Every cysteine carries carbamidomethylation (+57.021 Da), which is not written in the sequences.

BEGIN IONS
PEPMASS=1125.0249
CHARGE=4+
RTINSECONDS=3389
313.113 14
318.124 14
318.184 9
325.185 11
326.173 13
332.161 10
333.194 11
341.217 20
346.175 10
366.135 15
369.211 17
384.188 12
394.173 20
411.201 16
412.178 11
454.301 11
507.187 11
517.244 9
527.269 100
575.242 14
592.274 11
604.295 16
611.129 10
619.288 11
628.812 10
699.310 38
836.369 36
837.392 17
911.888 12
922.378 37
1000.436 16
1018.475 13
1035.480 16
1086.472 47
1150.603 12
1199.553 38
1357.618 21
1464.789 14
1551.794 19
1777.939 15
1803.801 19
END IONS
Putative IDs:
  QNSVYQSDLFAMIGTLFLWMYWPSFNSAISYHGDSQHR: about even, 60%
  anything else: about even, 40%
Precursor neutral mass: 4496.070 Da
What each peak is:
527.269	y4
1086.472	y9
699.310	y6
1199.553	y10
922.378	b8
836.369	y7
1357.618	y12
411.201	b4-H2O
1035.480	b9
313.113	b3-NH3
318.124	internal-WM
575.242	b5-NH3
412.178	b4-NH3
592.274	b5
332.161	internal-PSF

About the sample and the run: Organism: Homo sapiens. Experimental condition: material: urinary exosomes. The protease here was trypsin. Fragmentation type: HCD.